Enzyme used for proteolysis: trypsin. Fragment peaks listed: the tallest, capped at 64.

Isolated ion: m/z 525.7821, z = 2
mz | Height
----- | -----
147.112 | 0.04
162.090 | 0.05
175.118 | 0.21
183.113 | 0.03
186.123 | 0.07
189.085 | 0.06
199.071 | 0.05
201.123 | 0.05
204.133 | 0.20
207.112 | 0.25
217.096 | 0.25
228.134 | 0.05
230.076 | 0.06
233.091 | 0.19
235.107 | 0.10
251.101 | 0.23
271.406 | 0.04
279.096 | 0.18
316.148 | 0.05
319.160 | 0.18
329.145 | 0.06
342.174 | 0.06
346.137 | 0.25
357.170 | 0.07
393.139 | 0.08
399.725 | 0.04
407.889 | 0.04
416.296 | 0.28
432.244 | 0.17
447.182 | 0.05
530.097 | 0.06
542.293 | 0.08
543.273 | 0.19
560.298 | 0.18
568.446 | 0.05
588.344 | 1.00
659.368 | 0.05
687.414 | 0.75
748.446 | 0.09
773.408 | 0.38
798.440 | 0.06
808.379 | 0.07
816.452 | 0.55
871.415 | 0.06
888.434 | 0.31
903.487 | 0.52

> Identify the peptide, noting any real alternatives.
FSEVGDLKR [secure]

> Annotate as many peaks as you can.
y1 +R (175.12), y3 +LK (416.30), y5 +GD (588.34), y6 +V (687.41), y7 +E (816.45), y8 +S (903.49), b2 +FS (235.11), y7-H2O (798.44), y7-H2O^2+ (399.73), b2-H2O (217.10), b3-H2O (346.14), a2 (207.11), int. SEV (316.15)